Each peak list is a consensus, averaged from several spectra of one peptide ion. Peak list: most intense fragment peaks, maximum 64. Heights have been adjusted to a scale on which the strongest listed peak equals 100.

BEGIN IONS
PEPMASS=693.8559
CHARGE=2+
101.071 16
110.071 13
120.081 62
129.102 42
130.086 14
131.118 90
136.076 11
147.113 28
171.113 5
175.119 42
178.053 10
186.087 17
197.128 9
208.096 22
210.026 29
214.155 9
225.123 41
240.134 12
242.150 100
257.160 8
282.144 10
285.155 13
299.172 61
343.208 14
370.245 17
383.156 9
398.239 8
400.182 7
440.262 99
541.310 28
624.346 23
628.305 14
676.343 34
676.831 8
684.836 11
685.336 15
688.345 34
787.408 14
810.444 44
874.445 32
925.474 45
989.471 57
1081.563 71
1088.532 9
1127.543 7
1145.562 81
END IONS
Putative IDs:
- LQGVDSVM[Oxidation]TPPAR 99%
Mods: oxidation on M8; Elemental formula: C58H99N17O20S; Share of listed intensity explained: 69%; Residues whose order the peaks leave open: L1-Q2, P11-A12
Fragment ions: 175.119 (y(1) +R), 343.208 (y(3) +PA), 440.262 (y(4) +P), 541.310 (y(5) +T), 688.345 (y(6) +M[Oxidation]), 787.408 (y(7) +V), 874.445 (y(8) +S), 989.471 (y(9) +D), 1088.532 (y(10) +V), 1145.562 (y(11) +G), 242.150 (b(2) +LQ), 299.172 (b(3) +G), 398.239 (b(4) +V), 624.346 (y(6)-CH4SO), 810.444 (y(8)-CH4SO), 925.474 (y(9)-CH4SO), 1081.563 (y(11)-CH4SO), 1127.543 (y(11)-H2O), 628.305 (y(12)-H2O++), 225.123 (b(2)-NH3), 282.144 (b(3)-NH3), 214.155 (a(2)), 370.245 (a(4)), 685.336 (precursor-NH3++), 186.087 (int(QG)), 285.155 (int(QGV)), 400.182 (int(QGVD)), 101.071 (imm(Q))

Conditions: The sample comes from Escherichia coli. The spectra were recorded with HCD fragmentation.